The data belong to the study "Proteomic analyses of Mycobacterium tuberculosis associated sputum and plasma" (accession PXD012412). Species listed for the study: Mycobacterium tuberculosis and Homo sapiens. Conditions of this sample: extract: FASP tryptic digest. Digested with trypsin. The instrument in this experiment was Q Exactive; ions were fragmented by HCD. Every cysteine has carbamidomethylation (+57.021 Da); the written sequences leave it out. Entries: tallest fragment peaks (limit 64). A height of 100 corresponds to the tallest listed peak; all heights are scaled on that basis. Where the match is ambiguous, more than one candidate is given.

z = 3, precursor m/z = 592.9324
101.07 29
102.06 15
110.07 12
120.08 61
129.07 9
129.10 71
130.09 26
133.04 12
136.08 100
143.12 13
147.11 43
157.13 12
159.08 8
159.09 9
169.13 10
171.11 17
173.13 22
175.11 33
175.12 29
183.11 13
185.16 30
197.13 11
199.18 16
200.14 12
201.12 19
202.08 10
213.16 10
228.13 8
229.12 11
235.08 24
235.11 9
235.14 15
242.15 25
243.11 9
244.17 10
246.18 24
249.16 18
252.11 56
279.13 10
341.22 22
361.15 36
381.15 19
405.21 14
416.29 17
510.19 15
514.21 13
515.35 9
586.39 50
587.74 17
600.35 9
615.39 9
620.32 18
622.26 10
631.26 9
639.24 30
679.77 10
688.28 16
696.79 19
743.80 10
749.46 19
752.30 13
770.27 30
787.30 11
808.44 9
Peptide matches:
#1 NHEEEMKEFSNQVVG, probability 0.99
Calculated monoisotopic mass: 1775.7785 Da
Explained intensity: 33%
Bonds covered: 11 of 14
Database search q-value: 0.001
Source protein: Keratin, type I cytoskeletal 13 (KRT13, P13646)
Residues: 242-256
Neutral mass: 1775.775 Da
Residues the ladder does not order: N1-H2, K7-E8, V14-G15
Peak labels: imm F at 120.08, b2 at 252.11, y2 at 175.11, b5 at 639.24, b6 at 770.27, imm Q at 101.07, b2-17 at 235.08, b3 at 381.15, b9^2 at 587.74, b11^2 at 688.28, b4 at 510.19, imm E at 102.06, internal KEF at 405.21, b12^2 at 752.30, b8^2 at 514.21, imm H at 110.07, b12-17^2 at 743.80, b11-17^2 at 679.77, b10-18^2 at 622.26, b10^2 at 631.26